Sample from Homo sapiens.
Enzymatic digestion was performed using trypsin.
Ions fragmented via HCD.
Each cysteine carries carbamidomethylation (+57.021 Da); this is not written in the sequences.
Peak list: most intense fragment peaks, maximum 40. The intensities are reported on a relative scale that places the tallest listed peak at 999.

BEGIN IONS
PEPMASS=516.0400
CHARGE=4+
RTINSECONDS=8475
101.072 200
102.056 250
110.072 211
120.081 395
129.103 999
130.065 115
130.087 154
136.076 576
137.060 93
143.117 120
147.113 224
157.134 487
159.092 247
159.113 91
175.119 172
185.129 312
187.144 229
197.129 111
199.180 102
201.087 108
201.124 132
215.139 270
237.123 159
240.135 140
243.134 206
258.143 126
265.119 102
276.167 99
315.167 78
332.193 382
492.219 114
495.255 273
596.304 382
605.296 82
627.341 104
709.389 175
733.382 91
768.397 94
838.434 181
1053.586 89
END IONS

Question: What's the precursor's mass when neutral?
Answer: 2060.131 Da, i.e. (m/z − 1.00728) × 4.

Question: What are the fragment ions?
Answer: 101.072 = imm. Q, 102.056 = imm. E, 129.103 = y1-H2O, 130.087 = y1-NH3, 136.076 = imm. Y, 147.113 = y1, 157.134 = a2, 185.129 = b2, 187.144 = int(IT-CO), 197.129 = int(IT-H2O), 201.087 = int(EA), 215.139 = int(IT), 237.123 = int(TY-CO), 243.134 = int(IE), 258.143 = y2-NH3, 265.119 = int(TY), 315.167 = y3-NH3, 332.193 = y3, 495.255 = y4, 596.304 = y5, 627.341 = b6, 709.389 = y6, 838.434 = y7, 1053.586 = b10

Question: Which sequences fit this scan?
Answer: ALIEAEKVAQVAEITYGQK
Assignment confidence: 0.90
Lower-ranked matches: none in contention